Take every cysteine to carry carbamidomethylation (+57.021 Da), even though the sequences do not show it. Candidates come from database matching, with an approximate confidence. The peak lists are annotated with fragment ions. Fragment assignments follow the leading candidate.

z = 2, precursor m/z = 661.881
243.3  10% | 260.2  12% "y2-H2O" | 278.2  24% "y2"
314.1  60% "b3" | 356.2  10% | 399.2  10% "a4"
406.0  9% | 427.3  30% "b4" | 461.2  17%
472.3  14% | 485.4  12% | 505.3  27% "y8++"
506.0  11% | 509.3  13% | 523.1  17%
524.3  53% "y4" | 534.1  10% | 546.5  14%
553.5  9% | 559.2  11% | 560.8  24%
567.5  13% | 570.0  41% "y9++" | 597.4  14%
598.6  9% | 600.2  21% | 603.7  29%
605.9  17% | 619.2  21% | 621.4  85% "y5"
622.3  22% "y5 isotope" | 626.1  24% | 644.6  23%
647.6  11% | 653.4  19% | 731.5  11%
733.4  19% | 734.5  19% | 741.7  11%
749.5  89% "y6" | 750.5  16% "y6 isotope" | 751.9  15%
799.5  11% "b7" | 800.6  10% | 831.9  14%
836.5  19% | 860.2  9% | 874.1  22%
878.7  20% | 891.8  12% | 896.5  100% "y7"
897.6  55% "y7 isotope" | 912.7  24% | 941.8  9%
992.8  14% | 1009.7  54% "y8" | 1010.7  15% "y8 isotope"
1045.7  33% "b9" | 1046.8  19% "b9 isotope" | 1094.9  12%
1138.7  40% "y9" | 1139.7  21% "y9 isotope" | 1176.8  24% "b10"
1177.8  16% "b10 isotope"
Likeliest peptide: ALELFKPFVMK 99%
Chemical formula: C65H103N13O14S
Source protein: DNA-directed RNA polymerase subunit beta' (rpoC, A0A9X5LVD1)
Position in protein: 448-458
Observed mass: 1321.747 Da
Residues the ladder does not order: A1-L2, F8-V9

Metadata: Organism(s): Cutibacterium granulosum DSM 20700. Proteolysis: trypsin. MS/MS on Orbitrap Fusion Lumos, fragmentation by CID. Fragment m/z values are accurate only to about 0.5.